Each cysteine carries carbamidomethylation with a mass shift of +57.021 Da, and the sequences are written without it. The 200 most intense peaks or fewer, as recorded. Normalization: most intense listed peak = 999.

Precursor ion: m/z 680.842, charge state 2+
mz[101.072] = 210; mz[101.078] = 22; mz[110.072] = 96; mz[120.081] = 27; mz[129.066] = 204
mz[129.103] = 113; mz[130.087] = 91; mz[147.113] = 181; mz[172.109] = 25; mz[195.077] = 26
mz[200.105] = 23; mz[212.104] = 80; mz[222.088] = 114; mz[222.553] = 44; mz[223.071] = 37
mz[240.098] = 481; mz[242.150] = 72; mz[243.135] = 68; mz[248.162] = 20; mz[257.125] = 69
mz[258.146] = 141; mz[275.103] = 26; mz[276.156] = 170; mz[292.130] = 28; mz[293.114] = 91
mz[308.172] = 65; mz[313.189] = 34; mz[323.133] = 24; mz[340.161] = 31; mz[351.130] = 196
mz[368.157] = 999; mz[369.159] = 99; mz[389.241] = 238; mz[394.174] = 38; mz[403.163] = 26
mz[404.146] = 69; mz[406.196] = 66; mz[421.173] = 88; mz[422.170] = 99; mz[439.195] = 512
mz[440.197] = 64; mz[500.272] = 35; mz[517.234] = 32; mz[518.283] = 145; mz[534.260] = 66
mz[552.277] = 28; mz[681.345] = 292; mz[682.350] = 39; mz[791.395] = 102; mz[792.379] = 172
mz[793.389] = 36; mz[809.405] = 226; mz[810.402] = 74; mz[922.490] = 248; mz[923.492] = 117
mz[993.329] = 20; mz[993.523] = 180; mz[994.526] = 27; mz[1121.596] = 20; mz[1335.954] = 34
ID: (-17.03)-QQQALQYELEK
Estimated confidence: 0.99
Chemical formula: C60H93N15O21
Explained intensity: 85%
Backbone bonds with an ion: 8 of 10
Order not shown by the fragments: Q1-Q2, Q6-Y7
Annotated peaks: 368.16: b3; 439.20: b4; 240.10: b2; 922.49: y7; 389.24: y3; 809.41: y6; 101.07: immonium Q; 351.13: b3-NH3; 147.11: y1; 993.52: y8; 792.38: y6-NH3; 276.16: y2; 518.28: y4; 258.15: y2-H2O; 923.49: y7 M+1; 222.09: b2-H2O; 129.10: y1-H2O; 791.40: y6-H2O; 422.17: b4-NH3; 369.16: b3 M+1; 130.09: y1-NH3; 293.11: int YE; 421.17: int QYE; 212.10: a2; 810.40: y6 M+1; 242.15: int LQ; 257.13: int QQ; 243.14: int EL; 534.26: int LQYE; 406.20: int YEL; 440.20: b4 M+1; 223.07: b2-NH3; 793.39: y6-NH3 M+1; 500.27: y4-H2O; 313.19: int QAL; 340.16: a3; 292.13: int QY; 552.28: b5; 994.53: y8 M+1; 275.10: int YE-H2O; 403.16: int QYE-H2O; 172.11: int QA-CO; 200.11: int QA; 1121.60: y9

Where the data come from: The peptides come from proteins digested with trypsin. Fragmentation: HCD.